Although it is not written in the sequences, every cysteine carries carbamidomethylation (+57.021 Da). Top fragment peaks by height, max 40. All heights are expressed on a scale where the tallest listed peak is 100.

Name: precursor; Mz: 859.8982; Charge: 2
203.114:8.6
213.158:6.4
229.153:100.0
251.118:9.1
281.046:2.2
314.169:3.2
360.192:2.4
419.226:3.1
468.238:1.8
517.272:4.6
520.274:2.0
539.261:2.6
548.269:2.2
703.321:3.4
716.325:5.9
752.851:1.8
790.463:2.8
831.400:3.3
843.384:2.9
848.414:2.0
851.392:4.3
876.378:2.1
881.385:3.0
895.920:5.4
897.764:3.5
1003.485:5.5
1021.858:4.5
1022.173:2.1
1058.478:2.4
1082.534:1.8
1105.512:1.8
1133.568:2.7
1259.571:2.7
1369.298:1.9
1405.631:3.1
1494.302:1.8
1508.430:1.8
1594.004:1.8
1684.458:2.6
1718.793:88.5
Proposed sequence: DVVFAEDNIDPEEAR
Confidence: 90%
Modifications: none
Formula: C73H111N19O29
Theoretical neutral mass: 1717.7795 Da
Error: +1.4 ppm
Backbone bonds with an ion: 4 of 14
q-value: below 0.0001
Protein: Inosine-5'-monophosphate dehydrogenase (guaB, A0A1N5TDJ3)
Species: Cuniculiplasma divulgatum
Observed mass: 1717.782 Da
Order not shown by the fragments: D1-V2, F4-E6, D7-I9, D10-R15
Marked peaks:
mz,ion
716.325,y6
1058.478,y9 +DNI
1405.631,y12 +FAE
703.321,y12(2+)
752.851,y13(2+) +V
314.169,b3 +DVV
1003.485,b9
851.392,precursor-NH3(2+)
1718.793,precursor

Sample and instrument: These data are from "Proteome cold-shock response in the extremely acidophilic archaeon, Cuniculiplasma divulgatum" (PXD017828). The sample was sourced from Cuniculiplasma divulgatum. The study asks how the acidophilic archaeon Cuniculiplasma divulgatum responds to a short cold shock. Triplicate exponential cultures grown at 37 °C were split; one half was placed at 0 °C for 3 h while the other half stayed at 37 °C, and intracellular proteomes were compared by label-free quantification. Sample details: strain: S5 (JCM 30642T); material: cells; medium: modified DSMZ medium 88. Enzymatic digestion was performed using trypsin.